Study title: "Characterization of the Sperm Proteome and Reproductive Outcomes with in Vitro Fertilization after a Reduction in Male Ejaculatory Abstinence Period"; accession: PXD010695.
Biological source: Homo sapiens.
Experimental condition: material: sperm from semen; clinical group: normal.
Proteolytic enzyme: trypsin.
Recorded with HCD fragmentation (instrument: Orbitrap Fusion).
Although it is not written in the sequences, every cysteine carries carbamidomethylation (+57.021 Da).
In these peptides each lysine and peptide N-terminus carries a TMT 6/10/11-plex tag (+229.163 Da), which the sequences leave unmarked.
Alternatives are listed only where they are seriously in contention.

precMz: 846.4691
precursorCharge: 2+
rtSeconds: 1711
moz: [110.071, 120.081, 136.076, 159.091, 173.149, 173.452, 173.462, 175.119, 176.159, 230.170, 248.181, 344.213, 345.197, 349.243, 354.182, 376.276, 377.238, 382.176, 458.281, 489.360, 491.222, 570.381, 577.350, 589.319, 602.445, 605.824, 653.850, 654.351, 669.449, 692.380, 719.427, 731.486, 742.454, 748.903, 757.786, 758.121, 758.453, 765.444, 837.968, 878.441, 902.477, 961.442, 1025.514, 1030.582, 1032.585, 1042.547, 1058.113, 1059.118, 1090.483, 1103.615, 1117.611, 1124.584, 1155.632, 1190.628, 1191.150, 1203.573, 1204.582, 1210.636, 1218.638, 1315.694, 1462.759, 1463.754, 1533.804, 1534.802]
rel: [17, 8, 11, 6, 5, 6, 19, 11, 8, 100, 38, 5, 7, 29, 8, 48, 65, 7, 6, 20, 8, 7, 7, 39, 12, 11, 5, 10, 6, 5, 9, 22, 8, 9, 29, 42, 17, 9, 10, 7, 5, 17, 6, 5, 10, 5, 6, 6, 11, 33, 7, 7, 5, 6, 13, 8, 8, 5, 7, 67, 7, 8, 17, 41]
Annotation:
  376.276 y1
  489.360 y2
  602.445 y3
  731.486 y4
  1032.585 y7
  1103.615 y8
  1218.638 y9
  1315.694 y10
  377.238 b1
  589.319 b3
  961.442 b7
  1090.483 b8
  1203.573 b9
  349.243 a1
  120.081 imm F
  230.170 intact tag
  1204.582 b9 M+1
Possible sequences:
#1 FPDAGEDELLK | 99%
Modifications: only the fixed ones | Calculated mass: 1690.9183 Da | Explained intensity: 50% | Bonds covered: 8 of 10 | Protein: Ras GTPase-activating-like protein IQGAP1 (IQGAP1, P46940) | Taxon: Homo sapiens | Precursor neutral mass: 1690.924 Da